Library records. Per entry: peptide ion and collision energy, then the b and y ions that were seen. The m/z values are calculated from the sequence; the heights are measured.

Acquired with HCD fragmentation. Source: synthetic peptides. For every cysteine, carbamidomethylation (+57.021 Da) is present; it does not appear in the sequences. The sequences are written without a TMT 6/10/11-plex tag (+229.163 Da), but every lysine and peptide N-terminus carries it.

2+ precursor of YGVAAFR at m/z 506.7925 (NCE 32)
175.119 78 y1
322.187 4 y2
393.234 19 b1
450.255 11 b2
464.262 14 y4
549.323 29 b3
563.330 4 y5
620.361 95 b4
691.398 100 b5
838.466 36 b6

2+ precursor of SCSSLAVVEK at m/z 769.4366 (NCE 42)
317.202 38 b1
376.276 79 y1
477.233 27 b2
505.318 44 y2
564.265 29 b3
604.387 40 y3
651.297 75 b4
703.455 21 y4
764.381 77 b5
774.492 18 y5
835.418 100 b6
887.576 5 y6
934.487 42 b7
974.608 5 y7
1033.555 11 b8
1061.640 2 y8
1162.598 4 b9
1221.671 3 y9

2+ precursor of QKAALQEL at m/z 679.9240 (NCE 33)
132.102 6 y1
261.145 2 y2
358.229 11 b1
389.203 4 y3
429.284 37 b4²⁺
485.826 47 b5²⁺
502.287 1 y4
549.855 85 b6²⁺
614.377 100 b7²⁺
715.487 4 b2
786.524 5 b3
857.561 10 b4
970.645 12 b5
1001.619 6 y7
1098.703 3 b6